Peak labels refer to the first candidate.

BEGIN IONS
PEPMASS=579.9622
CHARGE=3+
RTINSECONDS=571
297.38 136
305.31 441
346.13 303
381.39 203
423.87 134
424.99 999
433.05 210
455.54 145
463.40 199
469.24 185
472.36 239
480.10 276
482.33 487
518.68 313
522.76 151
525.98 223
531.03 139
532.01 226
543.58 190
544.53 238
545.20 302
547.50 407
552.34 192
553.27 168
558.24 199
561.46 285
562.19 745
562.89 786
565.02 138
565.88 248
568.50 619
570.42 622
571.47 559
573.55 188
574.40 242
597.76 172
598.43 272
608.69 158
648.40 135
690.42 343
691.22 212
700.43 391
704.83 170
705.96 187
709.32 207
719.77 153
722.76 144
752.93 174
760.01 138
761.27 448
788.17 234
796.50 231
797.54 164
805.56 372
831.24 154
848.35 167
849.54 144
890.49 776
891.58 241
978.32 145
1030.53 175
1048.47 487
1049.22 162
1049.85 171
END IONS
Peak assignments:
  305.31 y3
  562.19 y5
  690.42 y6
  848.35 y8
  424.99 y8^2+
  518.68 y13^3+
  598.43 b5
  890.49 b7
  1048.47 b9
  796.50 b14^2+
  381.39 y7^2+ or b6^2+
  891.58 b7 M+1
First choice: ALREQYESAKQESAK
Confidence: firm, 99%
Molecular formula: C73H120N22O27 | Share of listed intensity explained: 29% | Cleavages seen: 7 of 14 | Source protein: ATPase (CPZ25_004470, A0A4P9C583) | Residues: 81-95 | Species: Eubacterium maltosivorans | Measured neutral mass: 1736.865 Da | Residues whose order the peaks leave open: A1-L2, R3-Q5, Y6-E7, S8-A9, Q11-E12, S13-A14

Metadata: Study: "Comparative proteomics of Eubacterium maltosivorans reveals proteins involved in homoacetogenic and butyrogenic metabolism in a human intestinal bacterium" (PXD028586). The analysed material came from Eubacterium maltosivorans. Recorded for this sample: material: cells; time: late exponential phase. Proteins were digested with trypsin. Spectra were recorded on LTQ Orbitrap using CID fragmentation. MS2 resolution: low (0.5 m/z tolerance).